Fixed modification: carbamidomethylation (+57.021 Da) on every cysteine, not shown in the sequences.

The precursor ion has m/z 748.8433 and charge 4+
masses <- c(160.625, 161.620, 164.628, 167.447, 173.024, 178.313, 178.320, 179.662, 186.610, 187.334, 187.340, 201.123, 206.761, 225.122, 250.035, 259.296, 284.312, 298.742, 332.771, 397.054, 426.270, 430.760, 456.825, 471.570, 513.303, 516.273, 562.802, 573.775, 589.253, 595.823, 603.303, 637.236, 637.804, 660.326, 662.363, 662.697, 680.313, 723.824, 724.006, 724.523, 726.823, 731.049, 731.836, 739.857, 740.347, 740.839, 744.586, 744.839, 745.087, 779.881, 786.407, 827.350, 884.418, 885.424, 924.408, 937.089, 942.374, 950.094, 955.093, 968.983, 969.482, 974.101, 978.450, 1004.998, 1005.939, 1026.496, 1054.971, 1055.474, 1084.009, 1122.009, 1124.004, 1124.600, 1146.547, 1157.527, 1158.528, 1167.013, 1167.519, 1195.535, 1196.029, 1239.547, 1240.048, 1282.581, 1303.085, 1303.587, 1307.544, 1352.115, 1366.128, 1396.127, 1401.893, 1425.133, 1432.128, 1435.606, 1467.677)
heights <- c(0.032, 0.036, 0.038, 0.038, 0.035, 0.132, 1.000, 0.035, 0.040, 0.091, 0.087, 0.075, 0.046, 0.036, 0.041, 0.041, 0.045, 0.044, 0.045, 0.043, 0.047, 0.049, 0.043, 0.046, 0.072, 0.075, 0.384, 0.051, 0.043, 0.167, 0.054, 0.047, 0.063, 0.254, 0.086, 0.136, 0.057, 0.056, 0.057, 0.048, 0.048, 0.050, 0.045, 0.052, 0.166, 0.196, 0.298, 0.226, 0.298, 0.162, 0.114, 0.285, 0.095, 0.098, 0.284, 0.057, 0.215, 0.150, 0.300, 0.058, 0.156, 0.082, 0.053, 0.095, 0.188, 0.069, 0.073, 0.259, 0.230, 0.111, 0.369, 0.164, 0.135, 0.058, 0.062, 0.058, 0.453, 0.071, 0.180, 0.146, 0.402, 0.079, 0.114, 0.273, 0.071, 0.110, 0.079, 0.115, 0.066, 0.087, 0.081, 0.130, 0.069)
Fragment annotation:
1167.519  c(19)^2
1240.048  c(21)^2 iso1
1124.004  c(18)^2
955.093  c(24)^3
745.087  parent-17^4 iso2
744.586  parent-17^4
827.350  c(6)
924.408  c(15)^2
1303.587  c(22)^2
1055.474  c(17)^2
660.326  z(6)
1084.009  z(19)^2
744.839  parent-17^4 iso1
942.374  c(7)
1005.939  c(16)^2
1196.029  c(20)^2
779.881  z(14)^2
950.094  z(24)^3
1239.547  c(21)^2
1146.547  z(10)
1435.606  c(11)
1396.127  z(23)^2
1303.085  z(22)^2
1352.115  c(23)^2
885.424  z(8)+1
884.418  z(8)
1432.128  c(24)^2
516.273  z(4)
1307.544  c(10)
1026.496  z(18)^2
637.804  z(11)^2
1157.527  z(20)^2
968.983  z(17)^2
680.313  c(5)
603.303  z(5)
573.775  z(10)^2
First choice: QGWQYM(ox)DDLHQNIGQYVHSGSKPCK
Confidence: high, 99%
Chemical formula: C129H190N38O41S2; Calculated monoisotopic mass: 2991.3392 Da; Precursor error: +1.6 ppm; Share of listed intensity explained: 55%; Cleavages seen: 20 of 24; Residues whose order the peaks leave open: Q4-Y5, L9-H10, N12-G14

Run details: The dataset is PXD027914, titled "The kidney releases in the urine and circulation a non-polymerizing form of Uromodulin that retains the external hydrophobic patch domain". Recorded for this sample: organism: Homo sapiens; method: Orbitrap Fusion Lumos, trypsin digest, EThcD. The peptides result from digestion with trypsin. Fragmentation: EThcD.